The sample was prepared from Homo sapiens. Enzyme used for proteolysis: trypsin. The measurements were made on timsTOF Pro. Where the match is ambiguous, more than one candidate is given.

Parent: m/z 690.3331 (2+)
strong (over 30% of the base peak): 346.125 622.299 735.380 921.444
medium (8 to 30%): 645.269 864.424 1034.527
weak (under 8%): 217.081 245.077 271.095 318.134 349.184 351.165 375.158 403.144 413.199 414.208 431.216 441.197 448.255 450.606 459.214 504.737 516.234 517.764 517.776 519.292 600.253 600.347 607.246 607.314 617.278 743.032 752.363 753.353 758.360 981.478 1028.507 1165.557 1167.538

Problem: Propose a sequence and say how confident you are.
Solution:
* TDEIGEIC(pam)VSSR	99%

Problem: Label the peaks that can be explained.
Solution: y3 +SSR = 349.184, y4 +V = 448.255, y5 +C(pam) = 622.299, y6 +I = 735.380, y7 +E = 864.424, y8 +G = 921.444, y9 +I = 1034.527, y9++ = 517.764, b2 +TD = 217.081, b3 +E = 346.125, b4 +I = 459.214, b5 +G = 516.234, b6 +E = 645.269, b7 +I = 758.360, y4-NH3 = 431.216, b4-H2O = 441.197, a3 = 318.134, a6 = 617.278, internal-DE = 245.077